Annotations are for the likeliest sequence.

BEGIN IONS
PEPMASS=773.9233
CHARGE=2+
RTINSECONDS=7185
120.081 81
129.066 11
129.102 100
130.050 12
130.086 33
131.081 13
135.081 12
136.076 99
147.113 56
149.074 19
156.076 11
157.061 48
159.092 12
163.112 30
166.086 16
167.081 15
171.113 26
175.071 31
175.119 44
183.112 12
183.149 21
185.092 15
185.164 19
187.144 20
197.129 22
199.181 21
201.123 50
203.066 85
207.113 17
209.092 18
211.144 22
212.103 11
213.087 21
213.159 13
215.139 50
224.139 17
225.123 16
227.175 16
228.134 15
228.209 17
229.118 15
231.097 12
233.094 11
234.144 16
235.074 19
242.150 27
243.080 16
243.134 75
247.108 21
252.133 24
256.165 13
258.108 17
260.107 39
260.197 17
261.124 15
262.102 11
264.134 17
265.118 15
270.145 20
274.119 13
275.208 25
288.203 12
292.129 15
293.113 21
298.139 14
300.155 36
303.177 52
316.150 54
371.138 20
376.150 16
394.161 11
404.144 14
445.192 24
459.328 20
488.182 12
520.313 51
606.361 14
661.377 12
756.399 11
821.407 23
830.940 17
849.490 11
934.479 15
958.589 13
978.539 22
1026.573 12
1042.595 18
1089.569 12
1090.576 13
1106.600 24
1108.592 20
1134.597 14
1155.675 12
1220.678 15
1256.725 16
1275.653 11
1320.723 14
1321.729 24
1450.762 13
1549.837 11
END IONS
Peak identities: 147.113: y1, 260.197: y2, 520.313: y4, 821.407: y7, 934.479: y8, 1134.597: y10, 171.113: b2, 300.155: b3, 129.102: y1-H2O, 130.086: y1-NH3, 136.076: Imm-Y
Ranking:
- LGELSLIDADPYLK (0.90)
Modified residues: none
Chemical formula: C71H115N15O23
Monoisotopic mass: 1545.8290 Da
Mass error: +2.0 ppm
Protein match: Cyclin-A2 (CCNA2, P20248)
Organism: Homo sapiens
Cleavage: one end was not made by the enzyme
Order not shown by the fragments: L1-G2, S5-L6, D8-D10, P11-Y12

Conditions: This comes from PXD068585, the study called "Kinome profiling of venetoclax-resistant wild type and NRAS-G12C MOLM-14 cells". Sample organism: Homo sapiens. Recorded for this sample: strain: MOLM-14; material: cells; genotype: NRAS G12C; extract: multiplexed kinase inhibitor bead enrichment. The peptides come from proteins digested with trypsin. Setup: Q Exactive HF, HCD.